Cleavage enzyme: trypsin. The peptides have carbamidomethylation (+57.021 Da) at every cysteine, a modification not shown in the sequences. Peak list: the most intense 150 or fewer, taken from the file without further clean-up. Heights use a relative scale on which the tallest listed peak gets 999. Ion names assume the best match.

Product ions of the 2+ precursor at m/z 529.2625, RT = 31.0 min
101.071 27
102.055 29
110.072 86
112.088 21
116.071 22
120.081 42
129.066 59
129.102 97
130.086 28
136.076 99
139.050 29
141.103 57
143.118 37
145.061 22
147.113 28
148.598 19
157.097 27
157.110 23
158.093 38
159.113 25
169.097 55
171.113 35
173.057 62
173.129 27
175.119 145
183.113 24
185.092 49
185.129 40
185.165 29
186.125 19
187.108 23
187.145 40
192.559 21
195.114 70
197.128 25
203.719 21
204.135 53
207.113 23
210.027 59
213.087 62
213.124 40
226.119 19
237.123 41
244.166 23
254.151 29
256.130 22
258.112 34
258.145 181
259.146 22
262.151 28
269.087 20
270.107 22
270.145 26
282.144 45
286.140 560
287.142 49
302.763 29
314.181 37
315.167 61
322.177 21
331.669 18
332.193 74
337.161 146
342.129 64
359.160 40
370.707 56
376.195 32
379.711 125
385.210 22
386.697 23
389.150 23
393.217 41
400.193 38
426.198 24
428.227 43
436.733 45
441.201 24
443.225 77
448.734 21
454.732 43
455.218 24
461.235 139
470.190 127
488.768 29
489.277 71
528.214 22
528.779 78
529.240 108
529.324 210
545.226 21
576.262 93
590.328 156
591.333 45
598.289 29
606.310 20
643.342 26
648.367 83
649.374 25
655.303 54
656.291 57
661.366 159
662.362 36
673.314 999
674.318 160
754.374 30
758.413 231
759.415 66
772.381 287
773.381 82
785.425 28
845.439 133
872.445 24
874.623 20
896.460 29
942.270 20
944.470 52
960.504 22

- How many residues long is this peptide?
  It has 10 residues.

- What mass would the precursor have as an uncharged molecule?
  1056.510 Da, obtained as 2 × (m/z − 1.00728).

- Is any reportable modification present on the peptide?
  No modification to report.

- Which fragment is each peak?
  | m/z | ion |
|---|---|
| 101.07 | Imm-Q |
| 102.06 | Imm-E |
| 129.10 | y1-H2O+ |
| 130.09 | y1-NH3+ |
| 143.12 | int(GI-CO) |
| 145.06 | a2+ |
| 147.11 | y1+ |
| 171.11 | int(GI) |
| 173.06 | b2+ |
| 185.09 | int(PD-CO) |
| 186.13 | y2-H2O+ |
| 187.11 | y2-NH3+ |
| 197.13 | int(VP) |
| 204.14 | y2+ |
| 213.09 | int(PD) |
| 258.15 | a3+ |
| 259.15 | a3+ M+1 |
| 286.14 | b3+ |
| 287.14 | b3+ M+1 |
| 314.18 | y3-H2O+ |
| 315.17 | y3-NH3+ |
| 332.19 | y3+ |
| 337.16 | y6++ |
| 342.13 | int(PDE) |
| 385.21 | b4+ |
| 386.70 | y7++ |
| 441.20 | int(VPDE) |
| 443.23 | y4-H2O+ |
| 461.24 | y4+ |
| 470.19 | int(PDEQ) |
| 576.26 | y5+ |
| 655.30 | y6-H2O+ |
| 656.29 | y6-NH3+ |
| 673.31 | y6+ |
| 674.32 | y6+ M+1 |
| 754.37 | y7-H2O+ |
| 772.38 | y7+ |
| 773.38 | y7+ M+1 |

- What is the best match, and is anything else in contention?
  DGIVPDEQGK (99%)

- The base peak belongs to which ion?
  m/z 673.314 is y6+: the last 6 residues (PDEQGK), charge 1+.

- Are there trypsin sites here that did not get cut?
  None.

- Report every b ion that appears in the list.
  b2, b3 and b4.

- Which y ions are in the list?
  y1, y2, y3, y4, y5, y6 and y7.